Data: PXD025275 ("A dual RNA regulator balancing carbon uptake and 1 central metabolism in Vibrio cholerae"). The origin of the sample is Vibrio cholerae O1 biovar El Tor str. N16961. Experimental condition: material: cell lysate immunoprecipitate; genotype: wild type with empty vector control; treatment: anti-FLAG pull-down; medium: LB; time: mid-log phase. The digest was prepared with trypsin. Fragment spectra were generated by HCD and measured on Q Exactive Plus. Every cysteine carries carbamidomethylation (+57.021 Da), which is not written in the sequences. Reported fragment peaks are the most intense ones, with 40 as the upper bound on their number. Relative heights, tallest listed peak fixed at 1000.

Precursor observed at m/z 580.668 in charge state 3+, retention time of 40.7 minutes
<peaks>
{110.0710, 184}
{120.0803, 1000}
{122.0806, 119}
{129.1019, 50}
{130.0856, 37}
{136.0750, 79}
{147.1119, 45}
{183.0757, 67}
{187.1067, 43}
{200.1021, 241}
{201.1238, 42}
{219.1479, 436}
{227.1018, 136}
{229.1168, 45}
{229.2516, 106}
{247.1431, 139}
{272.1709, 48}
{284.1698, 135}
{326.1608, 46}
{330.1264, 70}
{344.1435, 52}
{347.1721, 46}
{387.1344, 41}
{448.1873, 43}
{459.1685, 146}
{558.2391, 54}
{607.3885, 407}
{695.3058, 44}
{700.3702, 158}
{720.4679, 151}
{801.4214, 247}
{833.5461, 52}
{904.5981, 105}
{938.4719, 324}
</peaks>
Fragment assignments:
mz,ion
147.1119,y_1 +K
284.1698,y_2 +H
607.3885,y_5 +PLL
720.4679,y_6 +L
833.5461,y_7 +L
904.5981,y_8 +A
200.1021,b_2 +AQ
347.1721,b_3 +F
129.1019,y_1-H2O
130.0856,y_1-NH3
183.0757,b_2-NH3
110.0710,imm H
120.0803,imm F
Likeliest peptide: AQFLM[+15.9949]TQALLPLLHK
Chance of being right: 0.99
PTMs: oxidation on M5
Elemental formula: C81H134N20O20S
Explained intensity: 51%
Cleavages seen: 8 of 14
Species: Vibrio cholerae
Order not fixed by the main ion series: A1-Q2, L4-Q7, P11-L13